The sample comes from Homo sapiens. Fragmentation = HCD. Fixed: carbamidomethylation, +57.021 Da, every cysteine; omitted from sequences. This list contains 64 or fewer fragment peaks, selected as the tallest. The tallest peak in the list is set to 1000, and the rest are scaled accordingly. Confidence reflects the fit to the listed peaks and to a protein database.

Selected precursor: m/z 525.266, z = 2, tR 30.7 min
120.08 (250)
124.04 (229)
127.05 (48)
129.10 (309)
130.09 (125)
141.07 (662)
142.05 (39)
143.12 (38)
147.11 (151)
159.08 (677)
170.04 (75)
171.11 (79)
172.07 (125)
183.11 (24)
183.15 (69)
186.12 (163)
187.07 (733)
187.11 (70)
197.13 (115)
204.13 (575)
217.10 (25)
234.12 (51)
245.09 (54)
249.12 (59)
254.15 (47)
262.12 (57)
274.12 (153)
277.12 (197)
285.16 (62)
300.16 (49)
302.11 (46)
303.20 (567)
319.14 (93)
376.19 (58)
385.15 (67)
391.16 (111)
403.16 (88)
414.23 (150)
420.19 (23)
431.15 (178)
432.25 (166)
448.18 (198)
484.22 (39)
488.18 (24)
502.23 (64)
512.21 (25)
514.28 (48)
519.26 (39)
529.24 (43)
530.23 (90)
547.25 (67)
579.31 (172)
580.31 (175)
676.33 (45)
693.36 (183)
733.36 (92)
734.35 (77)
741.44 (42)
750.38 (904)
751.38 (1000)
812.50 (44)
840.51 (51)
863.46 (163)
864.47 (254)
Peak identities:
120.08: imm F
129.10: y1-H2O
130.09: y1-NH3
143.12: internal-IG-CO
147.11: y1
159.08: a2
171.11: internal-IG
172.07: internal-GN
186.12: y2-H2O
187.07: b2
187.11: y2-NH3
204.13: y2
234.12: internal-NF-CO
249.12: internal-FE-CO
262.12: internal-NF
277.12: internal-FE
285.16: internal-IGN
300.16: b3
303.20: y3
319.14: internal-GNF
376.19: internal-FEV
391.16: internal-NFE
414.23: y4-H2O
432.25: y4
448.18: internal-GNFE
579.31: y5
676.33: y6-NH3
693.36: y6
750.38: y7
863.46: y8
Candidates, best first:
1. GEIGNFEVGK (prob. 99%)
Modified residues: none
Formula: C46H72N12O16
Intensity explained: 62%
Protein match: Guanine deaminase (GDA, Q9Y2T3)
Location: 384-393
Organism: Homo sapiens
Observed mass: 1048.517 Da
Residues the ladder does not order: G1-E2